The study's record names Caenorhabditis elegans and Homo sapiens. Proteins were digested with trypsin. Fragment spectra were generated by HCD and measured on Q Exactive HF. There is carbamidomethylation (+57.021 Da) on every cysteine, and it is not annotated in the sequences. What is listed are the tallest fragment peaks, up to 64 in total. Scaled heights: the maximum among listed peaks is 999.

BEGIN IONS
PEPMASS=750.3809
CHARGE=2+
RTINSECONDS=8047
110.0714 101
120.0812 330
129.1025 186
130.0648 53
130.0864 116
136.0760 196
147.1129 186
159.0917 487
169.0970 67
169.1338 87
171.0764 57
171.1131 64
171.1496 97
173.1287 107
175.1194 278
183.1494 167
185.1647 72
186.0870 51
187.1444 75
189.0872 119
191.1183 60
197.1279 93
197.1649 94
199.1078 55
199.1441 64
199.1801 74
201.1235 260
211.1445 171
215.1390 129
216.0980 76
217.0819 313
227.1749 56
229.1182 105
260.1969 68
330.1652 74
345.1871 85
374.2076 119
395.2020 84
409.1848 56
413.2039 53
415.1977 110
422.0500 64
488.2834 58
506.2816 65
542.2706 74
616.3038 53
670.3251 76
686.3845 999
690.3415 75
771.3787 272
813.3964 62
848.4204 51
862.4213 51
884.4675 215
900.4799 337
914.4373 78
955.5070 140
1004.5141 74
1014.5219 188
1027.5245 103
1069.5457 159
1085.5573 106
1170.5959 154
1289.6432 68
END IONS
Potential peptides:
* SELTNALTQFGYR | confident, 99%
Chemical formula: C66H102N18O22 | Precursor error: +3.8 ppm | Intensity explained: 31% | Taxon: Caenorhabditis elegans | Precursor neutral mass: 1498.747 Da
Fragment annotation:
- y1 +R, 175.1194
- y3 +GY, 395.2020
- y4 +F, 542.2706
- y5 +Q, 670.3251
- y6 +T, 771.3787
- y7 +L, 884.4675
- y8 +A, 955.5070
- y9 +N, 1069.5457
- y10 +T, 1170.5959
- b2 +SE, 217.0819
- b3 +L, 330.1652
- b6 +TNA, 616.3038
- b4-H2O, 413.2039
- b8-NH3, 813.3964
- a2, 189.0872
- imm. F, 120.0812
- imm. Y, 136.0760